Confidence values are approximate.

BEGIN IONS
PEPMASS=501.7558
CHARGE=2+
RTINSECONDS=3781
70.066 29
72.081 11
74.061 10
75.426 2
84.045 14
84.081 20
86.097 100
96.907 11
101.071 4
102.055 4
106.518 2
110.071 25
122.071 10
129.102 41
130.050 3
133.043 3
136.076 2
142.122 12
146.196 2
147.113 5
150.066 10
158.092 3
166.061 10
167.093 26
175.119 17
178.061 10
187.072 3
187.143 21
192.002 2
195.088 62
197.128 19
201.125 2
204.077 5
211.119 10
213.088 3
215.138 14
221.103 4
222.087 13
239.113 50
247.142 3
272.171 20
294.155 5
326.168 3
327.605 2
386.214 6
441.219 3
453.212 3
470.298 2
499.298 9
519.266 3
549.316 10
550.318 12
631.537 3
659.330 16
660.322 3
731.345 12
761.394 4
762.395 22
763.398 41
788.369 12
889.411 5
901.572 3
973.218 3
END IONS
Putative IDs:
1) ITEC(+57.02)LNPR - secure
Modifications: carbamidomethylation on C4
Monoisotopic mass: 1001.4964 Da
Precursor mass error: +0.6 ppm
Matched intensity: 40%
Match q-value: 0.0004
Residues the ladder does not order: none
Explained peaks: {"immonium P": 70.07, "immonium T": 74.06, "immonium E-H2O": 84.05, "immonium L/I": 86.10, "immonium E": 102.06, "immonium C(cam)": 133.04, "y1-NH3+": 158.09, "y1+": 175.12, "a2+": 187.14, "b2-H2O+": 197.13, "b2+": 215.14, "y2+": 272.17, "b3-H2O+": 326.17, "y3+": 386.21, "y4+": 499.30, "y5+": 659.33, "b6+": 731.35, "y6+": 788.37, "y7+": 889.41}

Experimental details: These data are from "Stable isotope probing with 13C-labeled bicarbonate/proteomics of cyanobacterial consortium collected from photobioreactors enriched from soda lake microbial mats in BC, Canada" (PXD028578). Sample source (organism): Phormidium sp. OSCR. Sample details: material: cell pellet; treatment: 13C-bicarbonate (2% 13C); setting: stirred photobioreactor, 16:8 h light:dark. The protease used was trypsin. Data were collected with HCD fragmentation on Q Exactive.